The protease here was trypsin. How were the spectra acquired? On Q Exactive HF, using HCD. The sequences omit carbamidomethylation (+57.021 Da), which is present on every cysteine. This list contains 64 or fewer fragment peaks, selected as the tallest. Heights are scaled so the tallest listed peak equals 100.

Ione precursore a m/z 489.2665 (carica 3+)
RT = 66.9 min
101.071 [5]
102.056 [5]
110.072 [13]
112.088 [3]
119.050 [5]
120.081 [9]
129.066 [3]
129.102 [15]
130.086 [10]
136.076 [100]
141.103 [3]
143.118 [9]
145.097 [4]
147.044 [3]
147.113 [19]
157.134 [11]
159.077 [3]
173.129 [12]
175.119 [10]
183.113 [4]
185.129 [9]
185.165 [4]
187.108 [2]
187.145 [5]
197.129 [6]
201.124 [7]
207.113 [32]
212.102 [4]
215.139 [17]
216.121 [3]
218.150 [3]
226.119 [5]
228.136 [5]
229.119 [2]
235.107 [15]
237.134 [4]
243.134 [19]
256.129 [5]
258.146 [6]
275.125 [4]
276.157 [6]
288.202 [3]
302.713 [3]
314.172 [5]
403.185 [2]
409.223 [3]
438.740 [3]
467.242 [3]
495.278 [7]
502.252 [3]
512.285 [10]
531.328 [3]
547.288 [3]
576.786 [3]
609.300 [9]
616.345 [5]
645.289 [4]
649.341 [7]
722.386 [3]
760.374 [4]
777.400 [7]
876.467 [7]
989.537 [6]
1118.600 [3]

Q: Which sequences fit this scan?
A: YALELVQHHVEK - 0.99

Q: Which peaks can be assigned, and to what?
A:
147.113  y1
276.157  y2
512.285  y4
649.341  y5
777.400  y6
876.467  y7
438.740  y7 2+
989.537  y8
495.278  y8 2+
1118.600  y9
616.345  y10 2+
235.107  b2
129.102  y1-H2O
130.086  y1-NH3
258.146  y2-H2O
760.374  y6-NH3
207.113  a2
157.134  internal AL-CO
185.129  internal AL
201.124  internal VE-CO
215.139  internal LE-CO
228.136  internal VQ
229.119  internal VE
237.134  internal HV
243.134  internal LE
275.125  internal HH
314.172  internal ALE
403.185  internal QHH
502.252  internal VQHH
101.071  imm(Q)
102.056  imm(E)
110.072  imm(H)
136.076  imm(Y)

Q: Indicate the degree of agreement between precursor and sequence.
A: We calculate m/z 489.2648, so the error is +3.5 ppm.

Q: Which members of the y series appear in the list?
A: y1, y2, y4, y5, y6, y7, y8, y9 and y10.